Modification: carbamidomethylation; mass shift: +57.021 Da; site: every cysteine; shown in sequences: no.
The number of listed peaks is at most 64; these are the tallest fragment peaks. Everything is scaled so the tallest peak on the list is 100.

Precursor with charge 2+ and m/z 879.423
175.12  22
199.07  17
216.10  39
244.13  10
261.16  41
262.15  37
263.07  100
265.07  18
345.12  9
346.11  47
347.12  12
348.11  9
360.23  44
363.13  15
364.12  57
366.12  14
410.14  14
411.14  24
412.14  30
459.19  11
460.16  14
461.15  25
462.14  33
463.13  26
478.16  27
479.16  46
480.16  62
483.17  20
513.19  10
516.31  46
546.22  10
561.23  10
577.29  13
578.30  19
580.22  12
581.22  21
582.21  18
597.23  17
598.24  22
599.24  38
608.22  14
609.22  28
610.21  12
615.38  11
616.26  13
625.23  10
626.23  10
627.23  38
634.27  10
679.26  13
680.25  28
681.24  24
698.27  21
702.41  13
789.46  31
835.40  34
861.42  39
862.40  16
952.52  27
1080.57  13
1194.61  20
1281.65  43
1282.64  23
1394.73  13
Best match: M[+15.9949]DTLSNQYSSVGVVNK
ID confidence: almost certain, 99%
Modifications: oxidation on M1
Formula: C73H120N20O28S
Bonds covered: 12 of 15
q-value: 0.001
Observed mass: 1756.831 Da
Cleavage: one end was not made by the enzyme
Ion assignments:
ion	m/z
b2-CH4SO	199.07
y2-NH3	244.13
y2	261.16
b2	263.07
b3-H2O	346.11
y3	360.23
b3	364.12
b4-H2O	459.19
y5	516.31
b5-H2O	546.22
y6	615.38
y7	702.41
y8	789.46
y9	952.52
y10	1080.57
y11	1194.61
y12	1281.65
y13	1394.73

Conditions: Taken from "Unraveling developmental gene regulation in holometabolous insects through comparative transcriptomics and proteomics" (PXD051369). Sample species: Bombyx mori. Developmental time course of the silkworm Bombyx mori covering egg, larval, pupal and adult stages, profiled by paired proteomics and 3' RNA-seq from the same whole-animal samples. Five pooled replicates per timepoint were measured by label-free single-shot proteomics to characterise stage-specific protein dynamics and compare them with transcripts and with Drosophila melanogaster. Experimental condition: material: whole animal; time: egg, freshly laid (white); stage: egg. Proteins were digested with trypsin. The measurements used Orbitrap Exploris 480 as the mass spectrometer and HCD for fragmentation.